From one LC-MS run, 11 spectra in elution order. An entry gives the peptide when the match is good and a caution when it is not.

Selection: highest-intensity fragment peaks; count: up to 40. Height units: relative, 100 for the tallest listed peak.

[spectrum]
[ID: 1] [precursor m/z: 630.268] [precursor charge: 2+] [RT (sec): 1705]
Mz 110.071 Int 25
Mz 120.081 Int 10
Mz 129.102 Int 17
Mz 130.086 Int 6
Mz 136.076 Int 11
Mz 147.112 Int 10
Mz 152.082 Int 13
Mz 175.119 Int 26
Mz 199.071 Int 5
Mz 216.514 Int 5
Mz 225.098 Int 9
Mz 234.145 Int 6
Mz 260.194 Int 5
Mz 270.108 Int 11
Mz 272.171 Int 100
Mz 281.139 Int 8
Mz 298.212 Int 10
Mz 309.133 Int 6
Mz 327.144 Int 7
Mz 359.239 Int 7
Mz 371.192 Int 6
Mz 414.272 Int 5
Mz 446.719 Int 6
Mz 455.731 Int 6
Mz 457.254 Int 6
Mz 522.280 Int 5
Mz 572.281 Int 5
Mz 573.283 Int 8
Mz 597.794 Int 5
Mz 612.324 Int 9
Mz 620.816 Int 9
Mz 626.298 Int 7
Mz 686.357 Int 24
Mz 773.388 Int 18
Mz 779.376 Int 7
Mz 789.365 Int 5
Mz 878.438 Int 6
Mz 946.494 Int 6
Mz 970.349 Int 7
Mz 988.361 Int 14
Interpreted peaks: 175.119 is y_1 +R | 272.171 is y_2 +P | 327.144 is b_2 +(ac)-HF | 988.361 is b_8 | 309.133 is b_2-H2O | 970.349 is b_8-H2O | 152.082 is a_1 | 110.071 is Imm-H | 120.081 is Imm-F
Likeliest peptide: (ac)-HFESQSDDPR
Confidence in the match: doubtful, 35%

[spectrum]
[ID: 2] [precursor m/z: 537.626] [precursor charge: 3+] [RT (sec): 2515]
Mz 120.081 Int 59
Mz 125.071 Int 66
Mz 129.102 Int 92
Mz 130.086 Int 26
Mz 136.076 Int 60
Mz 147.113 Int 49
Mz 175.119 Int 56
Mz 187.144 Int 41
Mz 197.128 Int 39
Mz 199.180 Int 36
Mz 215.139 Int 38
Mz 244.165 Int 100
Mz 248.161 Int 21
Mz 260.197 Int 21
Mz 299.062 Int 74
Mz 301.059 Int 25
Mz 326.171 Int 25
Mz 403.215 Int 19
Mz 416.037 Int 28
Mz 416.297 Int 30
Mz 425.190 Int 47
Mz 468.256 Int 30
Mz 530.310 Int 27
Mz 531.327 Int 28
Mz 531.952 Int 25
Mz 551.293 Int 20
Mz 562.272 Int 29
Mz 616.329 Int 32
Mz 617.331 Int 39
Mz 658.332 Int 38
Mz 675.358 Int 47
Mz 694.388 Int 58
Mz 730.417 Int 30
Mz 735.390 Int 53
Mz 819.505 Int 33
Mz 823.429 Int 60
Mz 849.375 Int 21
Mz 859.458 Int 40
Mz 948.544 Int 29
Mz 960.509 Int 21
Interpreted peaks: 175.119 is y_1 +R | 416.297 is y_3 +KL | 531.327 is y_4 +D | 694.388 is y_5 +Y | 823.429 is y_6 +E | 562.272 is b_4 | 675.358 is b_5 +L | 403.215 is y_6-H2O²⁺ | 658.332 is b_5-NH3 | 531.952 is p-NH3³⁺ | 136.076 is Imm-Y
Likeliest peptide: (ac)-HRPELIEYDKLR
Confidence in the match: tentative, 40%

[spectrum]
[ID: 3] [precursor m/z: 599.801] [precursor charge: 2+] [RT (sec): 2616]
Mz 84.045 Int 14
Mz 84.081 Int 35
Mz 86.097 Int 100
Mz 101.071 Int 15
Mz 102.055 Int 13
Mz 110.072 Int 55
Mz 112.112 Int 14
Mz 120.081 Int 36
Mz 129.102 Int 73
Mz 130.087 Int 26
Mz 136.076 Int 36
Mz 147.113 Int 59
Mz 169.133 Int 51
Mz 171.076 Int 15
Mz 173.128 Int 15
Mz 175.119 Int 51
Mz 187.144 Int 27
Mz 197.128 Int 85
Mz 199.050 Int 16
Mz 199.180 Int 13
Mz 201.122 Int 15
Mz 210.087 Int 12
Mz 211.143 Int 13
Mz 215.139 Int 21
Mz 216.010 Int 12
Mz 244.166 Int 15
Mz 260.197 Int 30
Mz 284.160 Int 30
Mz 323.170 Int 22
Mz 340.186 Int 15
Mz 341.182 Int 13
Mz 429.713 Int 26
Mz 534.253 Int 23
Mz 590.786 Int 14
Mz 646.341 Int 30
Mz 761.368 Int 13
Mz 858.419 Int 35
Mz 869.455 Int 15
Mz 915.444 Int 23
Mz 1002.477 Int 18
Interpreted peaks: 147.113 is y_1 +K | 260.197 is y_2 +I | 646.341 is y_6 | 761.368 is y_7 +D | 858.419 is y_8 +P | 429.713 is y_8²⁺ | 915.444 is y_9 +G | 1002.477 is y_10 +S | 197.128 is b_2 +(+26)-LG | 284.160 is b_3 +S | 341.182 is b_4 +G | 129.102 is y_1-H2O | 130.087 is y_1-NH3 | 323.170 is b_4-H2O | 112.112 is a_1 | 169.133 is a_2 | 84.045 is Imm-E-H2O | 84.081 is Imm-K-NH3 | 86.097 is Imm-L/I | 102.055 is Imm-E
Likeliest peptide: (+26)-LGSGPDGAEEIK
Confidence in the match: fairly confident, 85%
Bonds covered: 7 of 11
Taxon: Mus musculus
Order taken from the database: L1-G2, G7-E10

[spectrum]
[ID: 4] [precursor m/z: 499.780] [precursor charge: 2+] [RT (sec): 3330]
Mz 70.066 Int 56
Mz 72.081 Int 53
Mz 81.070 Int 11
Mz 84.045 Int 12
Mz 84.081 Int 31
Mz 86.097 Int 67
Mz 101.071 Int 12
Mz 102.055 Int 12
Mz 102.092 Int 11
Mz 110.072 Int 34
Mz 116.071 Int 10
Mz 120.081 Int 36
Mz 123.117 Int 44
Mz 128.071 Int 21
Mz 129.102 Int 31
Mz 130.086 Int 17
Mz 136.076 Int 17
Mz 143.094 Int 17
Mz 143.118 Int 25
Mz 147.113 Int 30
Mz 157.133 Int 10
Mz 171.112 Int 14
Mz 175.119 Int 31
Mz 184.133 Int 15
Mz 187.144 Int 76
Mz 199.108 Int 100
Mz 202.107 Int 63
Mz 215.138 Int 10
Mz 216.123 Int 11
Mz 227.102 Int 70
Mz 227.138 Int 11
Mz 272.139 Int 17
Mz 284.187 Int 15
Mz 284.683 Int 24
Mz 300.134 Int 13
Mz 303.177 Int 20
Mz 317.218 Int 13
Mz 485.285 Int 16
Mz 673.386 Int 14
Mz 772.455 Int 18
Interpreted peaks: 147.113 is y_1 +K | 317.218 is y_3 +GI | 673.386 is y_6 +DLQ | 772.455 is y_7 +V | 227.102 is b_2 +(+26)-AE | 129.102 is y_1-H2O | 130.086 is y_1-NH3 | 70.066 is a_1 | 199.108 is a_2 | 72.081 is Imm-V | 84.045 is Imm-E-H2O | 84.081 is Imm-K-NH3 | 86.097 is Imm-L/I | 101.071 is Imm-Q | 102.055 is Imm-E
Likeliest peptide: (+26)-AEVDLQGIK
Confidence in the match: leaning, 80%

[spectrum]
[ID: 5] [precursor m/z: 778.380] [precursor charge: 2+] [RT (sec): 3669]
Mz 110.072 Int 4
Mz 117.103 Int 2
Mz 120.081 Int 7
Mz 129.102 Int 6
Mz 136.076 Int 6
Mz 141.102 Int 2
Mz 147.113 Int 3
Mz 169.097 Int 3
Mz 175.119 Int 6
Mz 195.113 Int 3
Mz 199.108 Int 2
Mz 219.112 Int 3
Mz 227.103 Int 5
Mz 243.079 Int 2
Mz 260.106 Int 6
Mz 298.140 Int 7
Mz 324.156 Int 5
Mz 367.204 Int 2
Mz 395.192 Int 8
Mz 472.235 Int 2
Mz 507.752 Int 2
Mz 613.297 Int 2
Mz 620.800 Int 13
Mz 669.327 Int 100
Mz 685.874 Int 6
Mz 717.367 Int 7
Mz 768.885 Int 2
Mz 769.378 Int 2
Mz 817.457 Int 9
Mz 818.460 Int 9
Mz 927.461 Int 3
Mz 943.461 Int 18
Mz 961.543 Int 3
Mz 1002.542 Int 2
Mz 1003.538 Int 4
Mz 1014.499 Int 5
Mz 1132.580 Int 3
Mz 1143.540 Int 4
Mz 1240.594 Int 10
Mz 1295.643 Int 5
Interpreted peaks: 175.119 is y_1 +R | 717.367 is y_6 | 943.461 is y_8 +PE | 472.235 is y_8²⁺ | 1014.499 is y_9 +A | 507.752 is y_9²⁺ | 1143.540 is y_10 +E | 1240.594 is y_11 +P | 620.800 is y_11²⁺ | 669.327 is y_12²⁺ +P | 219.112 is b_2 +FA | 613.297 is b_6 | 769.378 is p-H2O²⁺ | 141.102 is AP-CO internal | 169.097 is AP internal | 195.113 is PP internal | 199.108 is PE-CO internal | 227.103 is PE internal | 298.140 is PEA internal | 324.156 is PPE internal | 395.192 is APPE internal | 120.081 is Imm-F
Likeliest peptide: FAPPEAPEPW(ox)SGVR
Confidence in the match: leaning, 65%
Also possible: FAPPEAPEP(ox)WSGVR (doubtful, 10%)
The fragments leave the site open.

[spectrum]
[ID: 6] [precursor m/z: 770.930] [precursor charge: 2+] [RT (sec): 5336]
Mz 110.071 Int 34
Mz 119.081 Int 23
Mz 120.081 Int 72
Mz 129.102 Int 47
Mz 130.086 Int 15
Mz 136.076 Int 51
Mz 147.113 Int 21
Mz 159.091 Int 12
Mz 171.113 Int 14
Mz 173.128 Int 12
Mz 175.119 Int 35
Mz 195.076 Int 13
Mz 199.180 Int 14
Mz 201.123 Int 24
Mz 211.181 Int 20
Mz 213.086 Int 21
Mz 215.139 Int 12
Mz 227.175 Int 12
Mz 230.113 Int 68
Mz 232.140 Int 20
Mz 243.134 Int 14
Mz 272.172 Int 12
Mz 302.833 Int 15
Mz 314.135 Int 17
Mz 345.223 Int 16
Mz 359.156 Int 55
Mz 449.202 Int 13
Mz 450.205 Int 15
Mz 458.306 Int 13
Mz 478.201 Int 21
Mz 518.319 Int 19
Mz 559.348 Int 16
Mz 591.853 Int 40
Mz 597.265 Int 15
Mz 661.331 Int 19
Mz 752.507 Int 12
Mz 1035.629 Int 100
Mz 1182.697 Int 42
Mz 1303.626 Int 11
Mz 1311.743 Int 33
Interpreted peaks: 175.119 is y_1 +R | 232.140 is y_2 +G | 345.223 is y_3 +I | 458.306 is y_4 +L | 1035.629 is y_9 | 518.319 is y_9²⁺ | 1182.697 is y_10 +F | 591.853 is y_10²⁺ | 1311.743 is y_11 +E | 230.113 is b_2 +TQ | 359.156 is b_3 +E | 213.086 is b_2-NH3 | 171.113 is IG internal | 199.180 is IL-CO internal | 215.139 is LT internal | 227.175 is IL internal | 110.071 is Imm-H | 120.081 is Imm-F
Likeliest peptide: TQEFPH(ox)ILTLIGR
Confidence in the match: tentative, 60%
Also possible: TQEFP(ox)HILTLIGR (doubtful, 15%)
The fragments leave the site open.

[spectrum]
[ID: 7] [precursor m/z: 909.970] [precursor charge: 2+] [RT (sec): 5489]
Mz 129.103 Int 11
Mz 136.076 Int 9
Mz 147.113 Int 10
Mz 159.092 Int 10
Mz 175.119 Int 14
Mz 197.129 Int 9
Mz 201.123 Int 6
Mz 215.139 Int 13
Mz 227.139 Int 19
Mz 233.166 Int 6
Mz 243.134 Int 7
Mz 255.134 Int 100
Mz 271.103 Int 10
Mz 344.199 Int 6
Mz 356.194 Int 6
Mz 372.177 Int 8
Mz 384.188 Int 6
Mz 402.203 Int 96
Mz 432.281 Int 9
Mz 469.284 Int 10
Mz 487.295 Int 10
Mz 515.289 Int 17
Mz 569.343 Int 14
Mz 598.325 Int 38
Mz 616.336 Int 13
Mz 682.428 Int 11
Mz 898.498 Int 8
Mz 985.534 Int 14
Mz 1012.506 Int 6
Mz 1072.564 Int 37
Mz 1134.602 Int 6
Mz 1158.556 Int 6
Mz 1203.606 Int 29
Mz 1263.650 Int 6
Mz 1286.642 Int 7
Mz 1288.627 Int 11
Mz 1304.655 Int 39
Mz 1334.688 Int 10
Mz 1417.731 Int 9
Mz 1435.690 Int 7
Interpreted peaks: 147.113 is y_1 +K | 432.281 is y_4 +TAL | 569.343 is y_5 +H | 682.428 is y_6 +L | 898.498 is y_8 +TD | 985.534 is y_9 +S | 1072.564 is y_10 +S | 1203.606 is y_11 +M | 1304.655 is y_12 +T | 1417.731 is y_13 +L | 255.134 is b_2 +(+26)-LD | 402.203 is b_3 +F | 515.289 is b_4 +L | 616.336 is b_5 +T | 129.103 is y_1-H2O | 1286.642 is y_12-H2O | 598.325 is b_5-H2O | 227.139 is a_2 | 487.295 is a_4 | 197.129 is LT-H2O internal | 215.139 is LT internal
Likeliest peptide: (+26)-LDFLTMSSTDLHTALK
Confidence in the match: fairly confident, 90%
Bonds covered: 11 of 15
Taxon: Mus musculus
Order taken from the database: L1-D2, T9-D10, T13-L15

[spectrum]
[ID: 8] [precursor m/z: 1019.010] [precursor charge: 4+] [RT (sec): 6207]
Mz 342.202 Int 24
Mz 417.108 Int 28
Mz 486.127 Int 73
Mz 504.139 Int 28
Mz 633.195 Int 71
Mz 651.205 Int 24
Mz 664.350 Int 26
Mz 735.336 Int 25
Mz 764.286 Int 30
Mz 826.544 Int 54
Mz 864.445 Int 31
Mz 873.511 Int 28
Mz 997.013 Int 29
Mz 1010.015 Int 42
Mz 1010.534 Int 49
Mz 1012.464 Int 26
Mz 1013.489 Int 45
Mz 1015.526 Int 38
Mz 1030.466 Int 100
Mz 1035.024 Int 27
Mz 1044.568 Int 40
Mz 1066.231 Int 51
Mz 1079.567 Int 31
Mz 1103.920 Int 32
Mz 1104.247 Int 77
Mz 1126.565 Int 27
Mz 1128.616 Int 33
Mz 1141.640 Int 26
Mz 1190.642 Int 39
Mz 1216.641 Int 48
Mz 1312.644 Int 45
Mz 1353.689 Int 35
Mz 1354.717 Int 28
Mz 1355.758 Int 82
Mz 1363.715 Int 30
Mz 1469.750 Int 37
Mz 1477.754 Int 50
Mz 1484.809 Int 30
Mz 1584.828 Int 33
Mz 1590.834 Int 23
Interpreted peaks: 826.544 is y_7 | 1484.809 is y_13 | 1035.024 is y_18²⁺ | 1066.231 is y_28³⁺ | 1103.920 is y_29³⁺ +L | 1190.642 is y_31³⁺ +FL | 417.108 is b_4 | 504.139 is b_5 +S | 651.205 is b_6 +F | 764.286 is b_7 +L | 486.127 is b_5-H2O | 633.195 is b_6-H2O | 1104.247 is y_29³⁺ iso1
Likeliest peptide: C(pyrocam)SEGSFLLTTFPRPVTVEPMDQLDDEEGLPEKLVIK
Confidence in the match: doubtful, 35%

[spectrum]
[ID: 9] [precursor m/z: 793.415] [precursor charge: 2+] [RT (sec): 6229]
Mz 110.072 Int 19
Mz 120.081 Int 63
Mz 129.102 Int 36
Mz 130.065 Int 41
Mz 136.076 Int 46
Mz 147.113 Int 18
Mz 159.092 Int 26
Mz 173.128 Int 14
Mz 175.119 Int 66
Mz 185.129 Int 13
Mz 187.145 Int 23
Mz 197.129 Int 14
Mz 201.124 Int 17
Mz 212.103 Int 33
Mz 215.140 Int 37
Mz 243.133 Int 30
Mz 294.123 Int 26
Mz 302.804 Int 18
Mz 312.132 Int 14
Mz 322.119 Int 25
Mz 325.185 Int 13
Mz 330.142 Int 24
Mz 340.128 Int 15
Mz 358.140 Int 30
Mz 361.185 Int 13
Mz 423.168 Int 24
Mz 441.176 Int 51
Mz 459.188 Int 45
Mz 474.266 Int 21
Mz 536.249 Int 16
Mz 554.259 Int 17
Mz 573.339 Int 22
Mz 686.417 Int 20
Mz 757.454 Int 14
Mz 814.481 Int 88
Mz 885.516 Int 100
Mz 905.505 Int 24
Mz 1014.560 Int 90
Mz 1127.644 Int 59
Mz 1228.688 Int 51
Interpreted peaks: 175.119 is y_1 +R | 361.185 is y_3 +AD | 474.266 is y_4 +L | 573.339 is y_5 +V | 686.417 is y_6 +L | 757.454 is y_7 +A | 814.481 is y_8 +G | 885.516 is y_9 +A | 1014.560 is y_10 +E | 1127.644 is y_11 +L | 1228.688 is y_12 +T | 358.140 is b_2 +(ac)-EW | 459.188 is b_3 +T | 340.128 is b_2-H2O | 441.176 is b_3-H2O | 554.259 is b_4-H2O | 330.142 is a_2 | 185.129 is AL internal | 187.145 is TL-CO internal | 197.129 is TL-H2O internal | 215.140 is TL internal | 243.133 is LE internal | 159.092 is Imm-W
Likeliest peptide: (ac)-EWTLEAGALVLADR
Confidence in the match: fairly confident, 85%
Bonds covered: 11 of 13
Taxon: Mus musculus
Order taken from the database: E1-W2, A12-D13

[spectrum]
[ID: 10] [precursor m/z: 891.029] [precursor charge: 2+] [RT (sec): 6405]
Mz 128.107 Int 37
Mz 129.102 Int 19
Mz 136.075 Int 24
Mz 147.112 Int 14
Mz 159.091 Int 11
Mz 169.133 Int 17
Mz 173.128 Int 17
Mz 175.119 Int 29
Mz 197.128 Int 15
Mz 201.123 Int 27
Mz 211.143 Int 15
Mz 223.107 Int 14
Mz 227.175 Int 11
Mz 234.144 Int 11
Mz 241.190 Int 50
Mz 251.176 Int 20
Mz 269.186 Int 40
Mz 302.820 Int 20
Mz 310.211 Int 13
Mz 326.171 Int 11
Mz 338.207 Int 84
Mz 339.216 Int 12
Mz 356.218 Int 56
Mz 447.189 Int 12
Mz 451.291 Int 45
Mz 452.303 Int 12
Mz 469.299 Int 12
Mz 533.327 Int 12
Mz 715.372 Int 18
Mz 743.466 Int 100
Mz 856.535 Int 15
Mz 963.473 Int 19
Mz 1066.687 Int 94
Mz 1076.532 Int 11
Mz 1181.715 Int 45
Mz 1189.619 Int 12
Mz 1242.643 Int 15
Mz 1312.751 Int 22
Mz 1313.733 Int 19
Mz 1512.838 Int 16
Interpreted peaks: 147.112 is y_1 +K | 234.144 is y_2 +S | 533.327 is y_5 +SVL | 743.466 is y_7 +PL | 1066.687 is y_10 +PLL | 1181.715 is y_11 +D | 1312.751 is y_12 +M | 269.186 is b_2 +(ac)-LL | 356.218 is b_3 +S | 469.299 is b_4 +L | 715.372 is b_6 +MD | 129.102 is y_1-H2O | 251.176 is b_2-H2O | 338.207 is b_3-H2O | 451.291 is b_4-H2O | 128.107 is a_1 | 241.190 is a_2 | 173.128 is LS-CO internal | 201.123 is LS internal | 211.143 is PL internal | 227.175 is LL internal | 326.171 is DPL internal | 447.189 is SLMD internal
Likeliest peptide: (ac)-LLSLMDPLLPLSVLSK
Confidence in the match: fairly confident, 85%
Bonds covered: 9 of 15
Taxon: Mus musculus
Order taken from the database: L1-L2, P7-L9, P10-L11, S12-L14

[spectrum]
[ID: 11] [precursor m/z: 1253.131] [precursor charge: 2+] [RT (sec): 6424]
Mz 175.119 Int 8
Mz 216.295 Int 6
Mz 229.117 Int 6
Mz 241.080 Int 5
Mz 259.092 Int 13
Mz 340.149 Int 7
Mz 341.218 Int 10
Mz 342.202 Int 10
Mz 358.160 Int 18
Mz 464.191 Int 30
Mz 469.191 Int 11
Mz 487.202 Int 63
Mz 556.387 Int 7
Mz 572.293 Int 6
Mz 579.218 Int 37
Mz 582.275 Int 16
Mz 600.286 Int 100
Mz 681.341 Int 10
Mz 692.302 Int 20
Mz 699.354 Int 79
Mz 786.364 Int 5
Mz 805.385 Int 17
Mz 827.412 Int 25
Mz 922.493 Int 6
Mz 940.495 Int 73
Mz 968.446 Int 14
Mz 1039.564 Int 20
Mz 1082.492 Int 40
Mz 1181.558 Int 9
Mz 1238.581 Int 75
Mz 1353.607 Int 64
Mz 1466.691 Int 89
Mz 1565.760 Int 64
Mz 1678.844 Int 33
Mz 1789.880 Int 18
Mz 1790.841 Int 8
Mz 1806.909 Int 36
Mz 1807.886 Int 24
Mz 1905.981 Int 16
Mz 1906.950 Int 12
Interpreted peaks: 175.119 is y_1 +R | 464.191 is y_3 +C(cam)E | 579.218 is y_4 +D | 692.302 is y_5 +I | 805.385 is y_6 +L | 968.446 is y_7 +Y | 1082.492 is y_8 +N | 1181.558 is y_9 +V | 1238.581 is y_10 +G | 1353.607 is y_11 +D | 1466.691 is y_12 +I | 1565.760 is y_13 +V | 1678.844 is y_14 +L | 1806.909 is y_15 +Q | 1905.981 is y_16 +V | 259.092 is b_2 +(ac)-SE | 358.160 is b_3 +V | 487.202 is b_4 +E | 600.286 is b_5 +L | 699.354 is b_6 +V | 827.412 is b_7 +Q | 940.495 is b_8 +L | 1039.564 is b_9 +V | 1789.880 is y_15-NH3 | 241.080 is b_2-H2O | 340.149 is b_3-H2O | 469.191 is b_4-H2O | 582.275 is b_5-H2O | 681.341 is b_6-H2O | 922.493 is b_8-H2O | 572.293 is a_5 | 229.117 is EV internal | 341.218 is LVQ internal | 342.202 is VEL internal
Likeliest peptide: (ac)-SEVELVQLVIDGVNYLIDC(cam)ER
Confidence in the match: tentative, 60%

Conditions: This sample is of Mus musculus origin. Recorded for this sample: strain: C57BL/6; material: jejunum enterocytes. The digesting enzyme was trypsin. The fragmentation method was HCD.